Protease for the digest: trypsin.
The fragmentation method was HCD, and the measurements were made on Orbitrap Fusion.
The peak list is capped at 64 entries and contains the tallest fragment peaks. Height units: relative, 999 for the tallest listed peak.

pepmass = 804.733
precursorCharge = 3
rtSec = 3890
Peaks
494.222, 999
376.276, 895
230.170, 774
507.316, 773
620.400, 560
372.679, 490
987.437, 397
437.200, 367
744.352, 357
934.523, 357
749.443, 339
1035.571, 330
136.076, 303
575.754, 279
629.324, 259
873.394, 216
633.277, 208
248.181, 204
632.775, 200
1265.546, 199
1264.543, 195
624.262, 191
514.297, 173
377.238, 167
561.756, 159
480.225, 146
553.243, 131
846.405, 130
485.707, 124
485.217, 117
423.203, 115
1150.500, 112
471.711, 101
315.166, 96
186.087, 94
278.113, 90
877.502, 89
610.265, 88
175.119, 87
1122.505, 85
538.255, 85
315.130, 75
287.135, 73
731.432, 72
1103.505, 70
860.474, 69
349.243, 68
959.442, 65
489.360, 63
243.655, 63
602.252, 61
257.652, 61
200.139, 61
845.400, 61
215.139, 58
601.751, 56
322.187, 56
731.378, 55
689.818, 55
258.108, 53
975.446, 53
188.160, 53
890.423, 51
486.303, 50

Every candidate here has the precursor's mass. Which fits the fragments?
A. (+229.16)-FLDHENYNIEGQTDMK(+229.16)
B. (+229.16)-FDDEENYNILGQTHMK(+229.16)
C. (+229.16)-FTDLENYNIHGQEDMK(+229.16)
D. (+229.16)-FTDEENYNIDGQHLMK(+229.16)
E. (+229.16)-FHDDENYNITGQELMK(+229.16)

E, namely (+229.16)-FHDDENYNITGQELMK(+229.16).

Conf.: firm
Interpreted peaks:
494.222 b6^2
376.276 y1
230.170 tag ion
507.316 y2
620.400 y3
372.679 b4^2
987.437 b6
437.200 b5^2
744.352 b4
934.523 y6
749.443 y4
1035.571 y7
136.076 imm Y
575.754 b7^2
629.324 b3
873.394 b5
633.277 b8^2 iso1
632.775 b8^2
1265.546 b8 iso1
1264.543 b8
624.262 b8-17^2
514.297 b2
377.238 b1
485.707 b6-17^2
485.217 b6-18^2
1150.500 b7
315.166 b3^2
186.087 internal GQ
278.113 internal NY
877.502 y5
1122.505 a7
315.130 internal GQE
287.135 internal TGQ
731.432 y4-18
860.474 y5-17
349.243 a1
959.442 a6
257.652 b2^2
845.400 a5
215.139 internal IT
258.108 internal QE
486.303 a2